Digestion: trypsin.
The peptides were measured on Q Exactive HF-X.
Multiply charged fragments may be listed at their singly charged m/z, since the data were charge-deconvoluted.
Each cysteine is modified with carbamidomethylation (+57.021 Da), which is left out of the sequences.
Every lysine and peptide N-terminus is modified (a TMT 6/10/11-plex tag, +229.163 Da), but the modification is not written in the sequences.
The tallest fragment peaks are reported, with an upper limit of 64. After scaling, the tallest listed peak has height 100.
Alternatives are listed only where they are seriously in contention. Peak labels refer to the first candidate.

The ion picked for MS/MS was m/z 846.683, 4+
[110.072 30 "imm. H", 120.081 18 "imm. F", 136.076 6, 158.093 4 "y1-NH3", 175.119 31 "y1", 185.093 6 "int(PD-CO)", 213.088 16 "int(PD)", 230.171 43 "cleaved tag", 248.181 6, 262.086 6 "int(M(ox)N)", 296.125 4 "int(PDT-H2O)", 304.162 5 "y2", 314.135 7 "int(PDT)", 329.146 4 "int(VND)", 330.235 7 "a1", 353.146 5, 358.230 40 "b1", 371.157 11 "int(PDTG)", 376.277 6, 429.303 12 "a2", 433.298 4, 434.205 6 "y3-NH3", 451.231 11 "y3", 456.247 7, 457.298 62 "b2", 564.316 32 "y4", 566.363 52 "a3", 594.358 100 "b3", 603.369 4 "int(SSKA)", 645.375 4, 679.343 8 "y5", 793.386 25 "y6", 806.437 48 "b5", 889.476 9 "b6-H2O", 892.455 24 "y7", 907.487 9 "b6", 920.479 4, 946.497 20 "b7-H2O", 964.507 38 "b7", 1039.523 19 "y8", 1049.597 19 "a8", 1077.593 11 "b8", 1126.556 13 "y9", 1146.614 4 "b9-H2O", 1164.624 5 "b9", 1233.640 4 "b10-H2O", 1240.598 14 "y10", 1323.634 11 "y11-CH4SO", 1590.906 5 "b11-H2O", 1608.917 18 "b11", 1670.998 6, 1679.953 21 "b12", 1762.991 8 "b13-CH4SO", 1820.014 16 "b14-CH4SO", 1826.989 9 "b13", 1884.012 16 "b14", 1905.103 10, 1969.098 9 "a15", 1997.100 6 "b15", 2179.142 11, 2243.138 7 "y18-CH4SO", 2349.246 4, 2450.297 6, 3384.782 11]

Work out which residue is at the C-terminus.
R, that is, arginine.

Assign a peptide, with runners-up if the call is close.
QVHPDTGISSKAM(ox)GIM(ox)NSFVNDIFER
Probability correct: 99%